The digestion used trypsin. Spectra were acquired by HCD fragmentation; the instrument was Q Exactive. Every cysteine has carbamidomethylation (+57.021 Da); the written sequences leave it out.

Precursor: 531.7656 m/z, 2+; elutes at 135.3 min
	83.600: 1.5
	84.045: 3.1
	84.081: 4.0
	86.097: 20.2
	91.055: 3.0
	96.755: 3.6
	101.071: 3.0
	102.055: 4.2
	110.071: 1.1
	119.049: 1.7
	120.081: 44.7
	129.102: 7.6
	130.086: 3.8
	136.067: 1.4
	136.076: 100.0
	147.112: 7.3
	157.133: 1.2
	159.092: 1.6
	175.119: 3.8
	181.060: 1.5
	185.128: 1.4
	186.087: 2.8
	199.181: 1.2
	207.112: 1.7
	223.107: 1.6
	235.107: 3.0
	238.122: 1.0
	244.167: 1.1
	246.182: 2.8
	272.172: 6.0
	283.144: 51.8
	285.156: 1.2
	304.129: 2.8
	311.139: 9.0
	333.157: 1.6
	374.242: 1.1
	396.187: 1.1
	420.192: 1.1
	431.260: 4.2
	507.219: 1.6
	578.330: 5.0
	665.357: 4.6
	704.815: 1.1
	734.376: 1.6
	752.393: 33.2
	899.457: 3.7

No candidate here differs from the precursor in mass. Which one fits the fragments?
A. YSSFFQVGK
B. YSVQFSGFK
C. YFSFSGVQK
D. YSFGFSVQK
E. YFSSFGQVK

Chosen: E (YFSSFGQVK).

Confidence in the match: very strong, 99%
Ions assigned:
84.045	Imm-Q-NH3
84.081	Imm-K-NH3
101.071	Imm-Q
120.081	Imm-F
129.102	y1-H2O
130.086	y1-NH3
136.076	Imm-Y
147.112	y1
186.087	int. GQ
207.112	int. FS-CO
235.107	int. FS
246.182	y2
283.144	a2
285.156	int. GQV
311.139	b2
333.157	int. FGQ
374.242	y3
431.260	y4
578.330	y5
665.357	y6
734.376	y7-H2O
752.393	y7
899.457	y8